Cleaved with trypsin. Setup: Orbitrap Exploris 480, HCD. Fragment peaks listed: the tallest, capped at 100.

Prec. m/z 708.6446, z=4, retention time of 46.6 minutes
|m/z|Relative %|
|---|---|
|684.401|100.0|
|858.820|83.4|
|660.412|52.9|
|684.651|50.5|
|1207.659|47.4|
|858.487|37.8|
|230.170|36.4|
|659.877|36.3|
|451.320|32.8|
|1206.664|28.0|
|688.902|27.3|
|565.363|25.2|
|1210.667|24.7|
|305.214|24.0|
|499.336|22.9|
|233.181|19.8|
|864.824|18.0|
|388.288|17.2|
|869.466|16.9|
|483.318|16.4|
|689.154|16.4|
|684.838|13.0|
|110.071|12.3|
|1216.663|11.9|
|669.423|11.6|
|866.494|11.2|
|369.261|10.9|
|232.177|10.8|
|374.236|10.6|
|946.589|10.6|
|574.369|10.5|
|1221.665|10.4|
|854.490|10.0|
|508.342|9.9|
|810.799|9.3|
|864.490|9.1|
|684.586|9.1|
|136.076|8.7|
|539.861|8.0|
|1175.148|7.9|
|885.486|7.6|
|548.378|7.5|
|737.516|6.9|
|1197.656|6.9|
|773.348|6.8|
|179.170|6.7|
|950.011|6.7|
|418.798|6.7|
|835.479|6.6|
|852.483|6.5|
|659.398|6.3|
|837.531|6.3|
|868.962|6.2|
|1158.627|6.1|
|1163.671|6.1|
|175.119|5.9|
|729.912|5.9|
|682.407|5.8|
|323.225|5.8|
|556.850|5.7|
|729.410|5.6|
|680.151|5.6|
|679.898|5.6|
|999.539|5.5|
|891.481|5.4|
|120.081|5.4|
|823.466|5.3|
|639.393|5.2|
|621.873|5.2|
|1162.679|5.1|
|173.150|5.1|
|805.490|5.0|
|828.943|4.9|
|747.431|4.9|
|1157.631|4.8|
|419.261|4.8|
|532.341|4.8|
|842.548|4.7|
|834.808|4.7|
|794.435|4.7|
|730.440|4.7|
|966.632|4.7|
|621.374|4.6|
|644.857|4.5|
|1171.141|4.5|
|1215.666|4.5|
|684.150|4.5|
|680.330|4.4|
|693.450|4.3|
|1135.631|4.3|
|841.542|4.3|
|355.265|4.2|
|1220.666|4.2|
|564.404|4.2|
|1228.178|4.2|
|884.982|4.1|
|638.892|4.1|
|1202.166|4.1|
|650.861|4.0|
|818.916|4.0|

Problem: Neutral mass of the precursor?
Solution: The value is 2830.549 Da, the product of (m/z − 1.00728) and 4.

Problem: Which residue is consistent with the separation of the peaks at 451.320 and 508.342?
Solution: Spacing 57.022 -> glycine (G), residue mass 57.021.

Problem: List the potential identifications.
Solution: [+304.2071]-K[+304.2071]VELS[+79.9663]ESEEDK[+304.2071]GGK[+304.2071]
P(correct): 99%

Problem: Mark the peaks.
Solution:
y1 +K[+304.2071]: 451.32
y2 +G: 508.34
y3 +G: 565.36
y4^2 +K[+304.2071]: 499.34
y5^2 +D: 556.85
y6^2 +E: 621.37
y8^2 +SE: 729.41
b1 +[+304.2071]-K[+304.2071]: 737.52
b1^2: 369.26
b2^2 +V: 418.80
b3^2 +E: 483.32
b4^2 +L: 539.86
y11-98^2: 884.98
b5-98^2: 574.37
b6-98^2: 638.89
b7-98^2: 682.41
b10-98^2: 868.96
parent-98^4: 684.15
whole tag: 305.21
y6^2 M+1: 621.87
b6-98^2 M+1: 639.39
y8^2 M+1: 729.91
y11-98^2 M+1: 885.49